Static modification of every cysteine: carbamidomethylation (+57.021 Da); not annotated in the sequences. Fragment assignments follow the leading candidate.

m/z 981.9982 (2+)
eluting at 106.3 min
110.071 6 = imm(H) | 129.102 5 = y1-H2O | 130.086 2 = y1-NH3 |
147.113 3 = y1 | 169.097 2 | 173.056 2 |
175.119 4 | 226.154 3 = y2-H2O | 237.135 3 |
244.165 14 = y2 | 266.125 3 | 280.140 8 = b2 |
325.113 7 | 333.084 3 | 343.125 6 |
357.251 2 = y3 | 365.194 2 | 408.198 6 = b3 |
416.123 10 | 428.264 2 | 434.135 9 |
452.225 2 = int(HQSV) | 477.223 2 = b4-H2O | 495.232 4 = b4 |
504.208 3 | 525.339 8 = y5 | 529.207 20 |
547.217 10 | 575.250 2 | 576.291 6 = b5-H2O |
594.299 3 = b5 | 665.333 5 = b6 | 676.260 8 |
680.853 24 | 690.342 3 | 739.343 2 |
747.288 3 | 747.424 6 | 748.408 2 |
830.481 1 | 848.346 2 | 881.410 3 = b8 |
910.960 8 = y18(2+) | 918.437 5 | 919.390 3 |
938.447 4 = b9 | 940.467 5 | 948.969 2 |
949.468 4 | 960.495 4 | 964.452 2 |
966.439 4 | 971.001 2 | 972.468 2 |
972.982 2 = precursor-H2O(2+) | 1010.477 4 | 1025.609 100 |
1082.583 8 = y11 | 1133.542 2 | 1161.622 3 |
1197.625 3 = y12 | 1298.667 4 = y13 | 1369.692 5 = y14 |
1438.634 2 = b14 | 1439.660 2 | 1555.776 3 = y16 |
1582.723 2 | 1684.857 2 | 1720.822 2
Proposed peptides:
  (carb)-VHQSVATDGPSSTQPALPK (prob. 0.99)
Error: +0.6 ppm
Bonds covered: 13 of 18
From protein: NADH dehydrogenase [ubiquinone] iron-sulfur protein 7, mitochondrial (NDUFS7, O75251)
Residues: 30-48
Residues the ladder does not order: P10-Q14, P15-A16

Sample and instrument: Sample species: Homo sapiens. Fragmentation used: HCD.